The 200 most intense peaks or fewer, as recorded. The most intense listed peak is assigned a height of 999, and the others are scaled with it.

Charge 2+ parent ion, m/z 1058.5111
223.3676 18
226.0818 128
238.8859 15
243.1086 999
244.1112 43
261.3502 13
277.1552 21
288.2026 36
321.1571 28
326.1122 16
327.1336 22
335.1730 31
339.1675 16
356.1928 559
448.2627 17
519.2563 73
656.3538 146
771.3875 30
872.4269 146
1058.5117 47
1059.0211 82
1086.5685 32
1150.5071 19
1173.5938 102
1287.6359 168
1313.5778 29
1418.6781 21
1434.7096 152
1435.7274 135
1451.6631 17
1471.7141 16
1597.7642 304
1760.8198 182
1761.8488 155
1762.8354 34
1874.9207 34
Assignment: NQIYYFNSTITDHALGMK
Confidence in the match: 99%
Modified residues: none
Intensity explained: 85%
Bonds covered: 12 of 17
Taxon: Nitrososphaera viennensis
Precursor neutral mass: 2115.008 Da
Fragment matches:
226.0818 → b2-NH3
243.1086 → b2
244.1112 → b2 isotope
277.1552 → internal IY
327.1336 → internal YY
335.1730 → y3
339.1675 → b3-NH3
356.1928 → b3
448.2627 → y4
519.2563 → b4
656.3538 → y6
771.3875 → y7
872.4269 → y8
1058.5117 → precursor 2+
1059.0211 → precursor 2+ isotope
1086.5685 → y10
1173.5938 → y11
1287.6359 → y12
1434.7096 → y13
1597.7642 → y14
1760.8198 → y15

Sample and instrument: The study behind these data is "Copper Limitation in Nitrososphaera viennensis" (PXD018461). This one is from Nitrososphaera viennensis EN76. Recorded for this sample: strain: EN76; material: cells; treatment: copper limitation (TETA chelator); time: 13 days; extract: TRIzol protein extract. Digestion was done with trypsin. Mass spectrometer used: Q Exactive Plus. Peaks come from MaxQuant's processed lists, in which most multiply charged fragments are given as 1+.